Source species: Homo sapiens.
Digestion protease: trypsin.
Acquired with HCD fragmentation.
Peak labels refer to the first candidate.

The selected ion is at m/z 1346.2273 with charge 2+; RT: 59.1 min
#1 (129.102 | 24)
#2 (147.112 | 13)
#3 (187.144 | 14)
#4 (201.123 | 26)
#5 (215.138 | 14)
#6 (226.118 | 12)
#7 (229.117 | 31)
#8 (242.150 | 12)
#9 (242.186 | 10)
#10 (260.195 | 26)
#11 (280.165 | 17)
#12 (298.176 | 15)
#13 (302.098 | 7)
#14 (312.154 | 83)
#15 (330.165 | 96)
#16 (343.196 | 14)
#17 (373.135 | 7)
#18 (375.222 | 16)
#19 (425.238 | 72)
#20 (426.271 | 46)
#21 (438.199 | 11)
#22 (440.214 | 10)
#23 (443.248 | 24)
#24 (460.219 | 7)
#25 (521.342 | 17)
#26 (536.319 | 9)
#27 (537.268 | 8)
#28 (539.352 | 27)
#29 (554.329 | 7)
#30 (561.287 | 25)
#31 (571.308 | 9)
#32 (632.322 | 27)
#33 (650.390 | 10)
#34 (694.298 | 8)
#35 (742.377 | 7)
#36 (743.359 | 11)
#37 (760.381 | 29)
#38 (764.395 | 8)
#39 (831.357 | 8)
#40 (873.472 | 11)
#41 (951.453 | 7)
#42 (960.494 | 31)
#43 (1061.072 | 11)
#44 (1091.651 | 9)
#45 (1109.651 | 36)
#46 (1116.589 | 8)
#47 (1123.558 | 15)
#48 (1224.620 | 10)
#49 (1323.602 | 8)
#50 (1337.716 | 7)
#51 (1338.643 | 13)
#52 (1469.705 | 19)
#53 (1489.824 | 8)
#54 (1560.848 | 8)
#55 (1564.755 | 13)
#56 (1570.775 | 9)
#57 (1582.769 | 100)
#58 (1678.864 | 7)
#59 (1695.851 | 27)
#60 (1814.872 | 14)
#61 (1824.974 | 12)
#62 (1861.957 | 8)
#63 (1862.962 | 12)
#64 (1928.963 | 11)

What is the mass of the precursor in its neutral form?
M = (m/z − 1.00728) × 2 = 2690.440 Da.

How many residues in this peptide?
The peptide has 24 residues.

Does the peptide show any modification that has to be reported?
None.

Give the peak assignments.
[(147.112, "y1+"), (260.195, "y2+"), (375.222, "y3+"), (561.287, "y5+"), (632.322, "y6+"), (760.381, "y7+"), (873.472, "y8+"), (960.494, "y9+"), (1123.558, "y10+"), (1338.643, "y12+"), (743.359, "y13++"), (1582.769, "y14+"), (1695.851, "y15+"), (229.117, "b2+"), (330.165, "b3+"), (443.248, "b4+"), (571.308, "b5+"), (1109.651, "b10+"), (129.102, "y1-H2O+"), (242.186, "y2-H2O+"), (742.377, "y7-H2O+"), (1564.755, "y14-H2O+"), (312.154, "b3-H2O+"), (425.238, "b4-H2O+"), (1091.651, "b10-H2O+"), (201.123, "a2+"), (187.144, "internal LT-CO"), (215.138, "internal LT"), (226.118, "internal QP"), (242.150, "internal IQ"), (280.165, "internal PSL-H2O"), (298.176, "internal PSL"), (302.098, "internal GED"), (343.196, "internal TIQ"), (373.135, "internal AGED"), (426.271, "internal PSLK"), (460.219, "internal PFNT"), (539.352, "internal PSLKL")]

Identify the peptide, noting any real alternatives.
{"DLTIQPSLKLPFNTYSIQAGEDLK": "almost certain, 99%"}